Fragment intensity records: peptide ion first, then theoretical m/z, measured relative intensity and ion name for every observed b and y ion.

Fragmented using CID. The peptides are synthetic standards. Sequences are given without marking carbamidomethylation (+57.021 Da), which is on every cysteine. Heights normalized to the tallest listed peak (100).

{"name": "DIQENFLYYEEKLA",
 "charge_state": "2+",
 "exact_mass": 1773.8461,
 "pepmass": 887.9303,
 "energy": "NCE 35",
 "ms2": [[331.2340, 5, "y3"], [357.1768, 3, "b3"], [458.2266, 1, "y7 2+"], [460.2766, 8, "y4"], [486.2195, 6, "b4"], [589.3192, 16, "y5"], [600.2624, 6, "b5"], [645.3243, 2, "y10 2+"], [709.8455, 1, "y11 2+"], [747.3308, 21, "b6"], [752.3825, 43, "y6"], [773.8748, 26, "y12 2+"], [786.8644, 37, "b12 2+"], [830.4169, 9, "y13 2+"], [843.4065, 100, "b13 2+"], [860.4149, 27, "b7"], [915.4458, 28, "y7"], [1023.4782, 32, "b8"], [1028.5299, 15, "y8"], [1175.5983, 8, "y9"], [1186.5415, 26, "b9"], [1289.6412, 7, "y10"], [1315.5841, 12, "b10"], [1418.6838, 7, "y11"], [1444.6267, 23, "b11"], [1546.7424, 1, "y12"], [1572.7217, 12, "b12"], [1685.8058, 1, "b13"]]}

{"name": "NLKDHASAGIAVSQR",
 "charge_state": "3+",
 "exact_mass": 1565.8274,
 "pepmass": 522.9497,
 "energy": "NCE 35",
 "ms2": [[175.1190, 2, "y1"], [195.6084, 1, "y3 2+"], [228.1343, 13, "b2"], [236.1317, 1, "b4 2+"], [245.1426, 1, "y4 2+"], [280.6612, 1, "y5 2+"], [303.1775, 8, "y2"], [304.6612, 4, "b5 2+"], [337.2032, 2, "y6 2+"], [340.1797, 9, "b6 2+"], [356.2292, 1, "b3"], [365.7140, 1, "y7 2+"], [383.6957, 19, "b7 2+"], [390.2096, 36, "y3"], [401.2325, 3, "y8 2+"], [419.2143, 18, "b8 2+"], [444.7485, 2, "y9 2+"], [447.7250, 35, "b9 2+"], [471.2562, 3, "b4"], [480.2671, 3, "y10 2+"], [489.2780, 64, "y4"], [504.2671, 61, "b10 2+"], [539.7856, 40, "b11 2+"], [548.7965, 2, "y11 2+"], [560.3151, 100, "y5"], [589.3198, 28, "b12 2+"], [606.3100, 4, "y12 2+"], [608.3151, 7, "b5"], [632.8359, 8, "b13 2+"], [670.3575, 22, "y13 2+"], [673.3992, 14, "y6"], [679.3522, 5, "b6"], [696.8651, 5, "b14 2+"], [726.8995, 1, "y14 2+"], [730.4206, 34, "y7"], [766.3842, 2, "b7"], [801.4577, 12, "y8"], [837.4213, 2, "b8"], [888.4897, 11, "y9"], [894.4428, 4, "b9"], [959.5269, 1, "y10"], [1007.5269, 2, "b10"], [1078.5640, 1, "b11"]]}

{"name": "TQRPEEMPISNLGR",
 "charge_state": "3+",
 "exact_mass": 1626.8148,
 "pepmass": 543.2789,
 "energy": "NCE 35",
 "ms2": [[173.1159, 1, "y3 2+"], [175.1190, 1, "y1"], [230.1135, 1, "b2"], [230.1373, 1, "y4 2+"], [232.1404, 2, "y2"], [242.1373, 1, "b4 2+"], [273.6534, 1, "y5 2+"], [306.6586, 1, "b5 2+"], [330.1954, 1, "y6 2+"], [345.2245, 3, "y3"], [371.1799, 5, "b6 2+"], [378.7218, 100, "y7 2+"], [386.2146, 2, "b3"], [436.7002, 52, "b7 2+"], [444.2420, 10, "y8 2+"], [459.2674, 9, "y4"], [483.2674, 1, "b4"], [485.2266, 27, "b8 2+"], [541.7686, 1, "b9 2+"], [546.2994, 4, "y5"], [573.2846, 1, "y10 2+"], [585.2846, 8, "b10 2+"], [612.3100, 1, "b5"], [621.8110, 3, "y11 2+"], [642.3061, 3, "b11 2+"], [659.3835, 11, "y6"], [698.8481, 5, "b12 2+"], [699.8616, 10, "y12 2+"], [727.3588, 2, "b13 2+"], [741.3526, 13, "b6"], [756.4363, 43, "y7"], [763.8908, 1, "y13 2+"], [872.3931, 50, "b7"], [887.4767, 1, "y8"], [969.4459, 1, "b8"], [1016.5193, 1, "y9"], [1082.5299, 1, "b9"], [1283.6049, 1, "b11"]]}

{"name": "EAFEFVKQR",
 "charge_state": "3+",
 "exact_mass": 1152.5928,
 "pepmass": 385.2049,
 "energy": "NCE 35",
 "ms2": [[152.0924, 1, "y2 2+"], [201.0870, 1, "b2"], [216.1399, 1, "y3 2+"], [348.1554, 1, "b3"], [403.7296, 100, "y6 2+"], [426.2185, 1, "b7 2+"], [431.2725, 2, "y3"], [477.1980, 83, "b4"], [477.2638, 83, "y7 2+"], [490.2478, 1, "b8 2+"], [512.7823, 1, "y8 2+"], [530.3409, 1, "y4"], [624.2664, 1, "b5"], [677.4093, 1, "y5"], [723.3348, 1, "b6"], [806.4519, 1, "y6"]]}

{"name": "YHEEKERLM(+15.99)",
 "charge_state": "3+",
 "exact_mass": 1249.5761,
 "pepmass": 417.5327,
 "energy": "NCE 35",
 "ms2": [[166.0532, 19, "y1"], [279.1373, 7, "y2"], [280.1110, 1, "b4 2+"], [301.1295, 48, "b2"], [346.6916, 16, "y5 2+"], [408.6798, 96, "b6 2+"], [411.2129, 100, "y6 2+"], [430.1721, 37, "b3"], [435.2384, 30, "y3"], [475.7342, 42, "y7 2+"], [486.7303, 10, "b7 2+"], [543.2723, 38, "b8 2+"], [544.2637, 79, "y8 2+"], [559.2147, 20, "b4"], [564.2810, 17, "y4"], [687.3097, 4, "b5"], [692.3760, 2, "y5"], [821.4186, 2, "y6"], [950.4612, 3, "y7"]]}